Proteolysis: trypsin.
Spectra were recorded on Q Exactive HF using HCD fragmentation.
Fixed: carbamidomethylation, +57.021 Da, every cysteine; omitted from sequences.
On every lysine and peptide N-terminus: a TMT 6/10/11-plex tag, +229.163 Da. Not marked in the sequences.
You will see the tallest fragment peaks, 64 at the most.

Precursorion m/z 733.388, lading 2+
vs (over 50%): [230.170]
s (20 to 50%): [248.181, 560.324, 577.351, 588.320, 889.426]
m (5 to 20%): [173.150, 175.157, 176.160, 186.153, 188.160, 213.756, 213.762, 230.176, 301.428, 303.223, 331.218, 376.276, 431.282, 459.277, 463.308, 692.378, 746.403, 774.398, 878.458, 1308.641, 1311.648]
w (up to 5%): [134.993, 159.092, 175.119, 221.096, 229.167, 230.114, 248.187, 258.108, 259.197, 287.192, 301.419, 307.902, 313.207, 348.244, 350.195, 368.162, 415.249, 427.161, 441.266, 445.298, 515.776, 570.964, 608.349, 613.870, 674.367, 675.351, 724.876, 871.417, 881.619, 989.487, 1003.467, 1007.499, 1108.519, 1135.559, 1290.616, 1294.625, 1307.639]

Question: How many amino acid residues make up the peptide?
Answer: Peptide length = 8 residues.

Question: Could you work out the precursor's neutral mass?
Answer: Evaluating 2 × (m/z − 1.00728) gives 1464.761 Da.

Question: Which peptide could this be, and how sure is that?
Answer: TQEWDNSK
ID confidence: 99%

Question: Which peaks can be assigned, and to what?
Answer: 376.276 is y1+; 463.308 is y2+; 577.351 is y3+; 692.378 is y4+; 878.458 is y5+; 1007.499 is y6+; 1135.559 is y7+; 331.218 is b1+; 459.277 is b2+; 588.320 is b3+; 774.398 is b4+; 889.426 is b5+; 1003.467 is b6+; 445.298 is y2-H2O+; 674.367 is y4-H2O+; 675.351 is y4-NH3+; 989.487 is y6-H2O+; 441.266 is b2-H2O+; 871.417 is b5-H2O+; 303.223 is a1+; 431.282 is a2+; 560.324 is a3+; 746.403 is a4+; 724.876 is precursor-NH3++; 230.114 is QE-CO internal; 258.108 is QE internal; 159.092 is immonium W; 230.170 is whole tag

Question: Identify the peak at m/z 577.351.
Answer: m/z 577.351 is labelled y3+, which refers to the last 3 residues (NSK), charge 1+.